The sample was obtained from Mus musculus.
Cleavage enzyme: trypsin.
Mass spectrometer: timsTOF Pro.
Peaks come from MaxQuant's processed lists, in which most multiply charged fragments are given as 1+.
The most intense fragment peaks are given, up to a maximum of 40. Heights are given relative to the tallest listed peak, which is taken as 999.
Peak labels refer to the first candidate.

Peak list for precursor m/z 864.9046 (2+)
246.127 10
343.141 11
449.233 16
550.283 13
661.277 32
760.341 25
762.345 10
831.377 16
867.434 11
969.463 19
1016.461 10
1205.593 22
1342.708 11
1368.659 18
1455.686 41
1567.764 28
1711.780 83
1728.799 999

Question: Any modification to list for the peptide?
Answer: Yes, this peptide has carbamidomethylation on C1.

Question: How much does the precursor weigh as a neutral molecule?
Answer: Applying (m/z − 1.00728) × 2 yields 1727.795 Da.

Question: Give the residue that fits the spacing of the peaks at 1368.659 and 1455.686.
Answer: The match is serine (S): gap 87.027, residue mass 87.032.

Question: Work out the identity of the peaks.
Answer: y4+ (449.233), y5+ (550.283), y9+ (969.463), y11+ (1205.593), y12+ (1368.659), y13+ (1455.686), b5+ (661.277), b6+ (760.341), b7+ (831.377), b9+ (1016.461), b3-H2O+ (343.141), a2+ (246.127), precursor+ (1728.799)

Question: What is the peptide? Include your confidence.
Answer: C[Carbamidomethyl]LSYHVANAYTSSQK, high